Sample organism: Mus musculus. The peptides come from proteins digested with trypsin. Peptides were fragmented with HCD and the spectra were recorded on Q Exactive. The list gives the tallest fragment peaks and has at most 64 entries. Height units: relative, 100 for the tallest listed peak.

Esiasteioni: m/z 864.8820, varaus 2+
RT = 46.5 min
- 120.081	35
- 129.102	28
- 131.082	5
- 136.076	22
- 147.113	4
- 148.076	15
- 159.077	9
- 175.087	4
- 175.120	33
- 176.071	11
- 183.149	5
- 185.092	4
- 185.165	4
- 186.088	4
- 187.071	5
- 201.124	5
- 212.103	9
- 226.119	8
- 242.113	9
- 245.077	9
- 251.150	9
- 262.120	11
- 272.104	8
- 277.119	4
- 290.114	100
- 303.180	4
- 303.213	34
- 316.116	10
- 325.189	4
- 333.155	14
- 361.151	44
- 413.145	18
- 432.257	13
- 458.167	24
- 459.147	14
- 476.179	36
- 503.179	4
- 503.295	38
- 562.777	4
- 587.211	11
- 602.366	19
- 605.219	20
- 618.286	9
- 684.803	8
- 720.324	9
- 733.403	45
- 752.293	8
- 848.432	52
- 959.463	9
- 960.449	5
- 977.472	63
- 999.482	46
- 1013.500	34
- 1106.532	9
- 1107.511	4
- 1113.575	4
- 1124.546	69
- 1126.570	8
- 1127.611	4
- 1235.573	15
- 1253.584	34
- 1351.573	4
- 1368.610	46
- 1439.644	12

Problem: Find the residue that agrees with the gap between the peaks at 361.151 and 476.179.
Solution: The gap comes to 115.028. The residue that fits is aspartate (D), residue mass 115.027.

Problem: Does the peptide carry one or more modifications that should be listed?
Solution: Yes. Mods: oxidation on M3.

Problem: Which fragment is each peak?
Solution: {"y1+ +R": 175.120, "y2+ +K": 303.213, "y3+ +E": 432.257, "y8+": 1124.546, "y8++": 562.777, "y9+ +E": 1253.584, "y10+ +D": 1368.610, "y10++": 684.803, "b3+ +NVM[Oxidation]": 361.151, "b4+ +D": 476.179, "b5+ +E": 605.219, "y8-H2O+": 1106.532, "y8-NH3+": 1107.511, "y9-H2O+": 1235.573, "y9-H2O++": 618.286, "y10-NH3+": 1351.573, "b4-H2O+": 458.167, "b4-NH3+": 459.147, "b5-H2O+": 587.211, "a3+": 333.155, "DE internal": 245.077, "immonium F": 120.081, "immonium Y": 136.076}

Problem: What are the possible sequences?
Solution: NVM[Oxidation]DEMNHFYEKR
Assignment confidence: secure

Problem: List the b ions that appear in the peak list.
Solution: b3, b4 and b5.

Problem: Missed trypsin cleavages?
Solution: 1; cleavage was missed after K12.

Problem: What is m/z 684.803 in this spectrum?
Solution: Assignment for m/z 684.803: y10++, i.e. the last 10 residues (DEMNHFYEKR), charge 2+.

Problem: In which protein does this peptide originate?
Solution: 2-5A-dependent ribonuclease (Rnasel, Q05921), residues 637 to 649.